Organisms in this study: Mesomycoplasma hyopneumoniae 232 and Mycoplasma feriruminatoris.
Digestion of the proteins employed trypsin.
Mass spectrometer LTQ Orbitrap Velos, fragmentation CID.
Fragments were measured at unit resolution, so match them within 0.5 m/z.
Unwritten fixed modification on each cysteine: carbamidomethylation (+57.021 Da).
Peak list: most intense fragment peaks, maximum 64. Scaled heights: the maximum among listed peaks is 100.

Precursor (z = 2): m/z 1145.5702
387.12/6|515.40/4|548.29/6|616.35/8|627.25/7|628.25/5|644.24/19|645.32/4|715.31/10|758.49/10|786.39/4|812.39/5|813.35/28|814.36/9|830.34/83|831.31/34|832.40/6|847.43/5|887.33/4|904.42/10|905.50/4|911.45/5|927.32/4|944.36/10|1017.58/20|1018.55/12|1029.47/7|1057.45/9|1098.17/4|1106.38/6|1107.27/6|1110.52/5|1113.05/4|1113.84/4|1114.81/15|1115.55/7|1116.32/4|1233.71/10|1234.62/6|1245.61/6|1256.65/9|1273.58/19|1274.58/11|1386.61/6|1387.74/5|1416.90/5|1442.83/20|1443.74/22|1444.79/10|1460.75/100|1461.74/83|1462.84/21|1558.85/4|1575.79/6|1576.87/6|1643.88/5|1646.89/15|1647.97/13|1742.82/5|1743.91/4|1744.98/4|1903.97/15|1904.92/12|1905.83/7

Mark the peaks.
| m/z | ion |
|---|---|
| 548.29 | y6 |
| 847.43 | y9 +SIV |
| 904.42 | y10 +G |
| 1017.58 | y11 +I |
| 1233.71 | y13 +SE |
| 1460.75 | y15 +NI |
| 1575.79 | y16 +D |
| 1646.89 | y17 +A |
| 1903.97 | y20 +GAE |
| 387.12 | b3 +RTE |
| 515.40 | b5 +GA |
| 644.24 | b6 +E |
| 715.31 | b7 +A |
| 830.34 | b8 +D |
| 944.36 | b9 +N |
| 1057.45 | b10 +I |
| 1273.58 | b12 +SE |
| 1386.61 | b13 +I |
| 1643.88 | b16 +GSI |
| 1742.82 | b17 +V |
| 1442.83 | y15-H2O |
| 1558.85 | y16-NH3 |
| 627.25 | b6-NH3 |
| 812.39 | b8-H2O |
| 813.35 | b8-NH3 |
| 927.32 | b9-NH3 |
| 1256.65 | b12-NH3 |
| 616.35 | a6 |
| 1029.47 | a10 |
| 1245.61 | a12 |
| 1443.74 | b14 or y15-NH3 |
| 645.32 | b6 13C |
| 814.36 | b8-NH3 13C |
| 831.31 | b8 13C |
| 905.50 | y10 13C |
| 1018.55 | y11 13C |
| 1234.62 | y13 13C |
| 1274.58 | b12 13C |
| 1387.74 | b13 13C |
| 1461.74 | y15 13C |
| 1576.87 | y16 13C |
| 1647.97 | y17 13C |
| 1743.91 | b17 13C |
| 1904.92 | y20 13C |

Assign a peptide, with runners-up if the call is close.
RTEGAEADNISEIGSIVGATGSR
ID confidence: high, 99%
Next best: none